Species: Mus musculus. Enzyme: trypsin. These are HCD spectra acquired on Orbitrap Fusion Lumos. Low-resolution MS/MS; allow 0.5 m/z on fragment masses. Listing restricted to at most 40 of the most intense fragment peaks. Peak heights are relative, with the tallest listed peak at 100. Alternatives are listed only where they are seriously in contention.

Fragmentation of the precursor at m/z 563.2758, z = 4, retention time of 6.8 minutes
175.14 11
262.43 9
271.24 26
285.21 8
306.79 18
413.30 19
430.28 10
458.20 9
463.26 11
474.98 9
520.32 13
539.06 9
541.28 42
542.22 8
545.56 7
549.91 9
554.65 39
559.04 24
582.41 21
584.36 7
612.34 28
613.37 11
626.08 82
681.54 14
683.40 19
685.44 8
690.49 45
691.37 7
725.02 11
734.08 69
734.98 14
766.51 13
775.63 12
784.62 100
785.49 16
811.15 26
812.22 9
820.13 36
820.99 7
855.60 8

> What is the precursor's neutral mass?
Computed: 2249.074 Da. Method: (m/z − 1.00728) × 4.

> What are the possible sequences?
RQQQAATSESSNQSETSVRR (0.99)

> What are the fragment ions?
175.14 y1 +R
430.28 y3 +VR
539.06 y9^2
582.41 y10^2 +S
626.08 y11^2 +S
690.49 y12^2 +E
734.08 y13^2 +S
784.62 y14^2 +T
820.13 y15^2 +A
855.60 y16^2 +A
285.21 b2 +RQ
413.30 b3 +Q
541.28 b4 +Q
271.24 b4^2
612.34 b5 +A
306.79 b5^2
683.40 b6 +A
681.54 y12-18^2
725.02 y13-18^2
766.51 b7-18
584.36 a5
559.04 precursor-18^4
542.22 b4 13C
613.37 b5 13C

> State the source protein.
E3 ubiquitin-protein ligase HUWE1 (Huwe1, Q7TMY8), residues 3788 to 3807.

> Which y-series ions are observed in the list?
y1, y3, y9, y10, y11, y12, y13, y14, y15 and y16.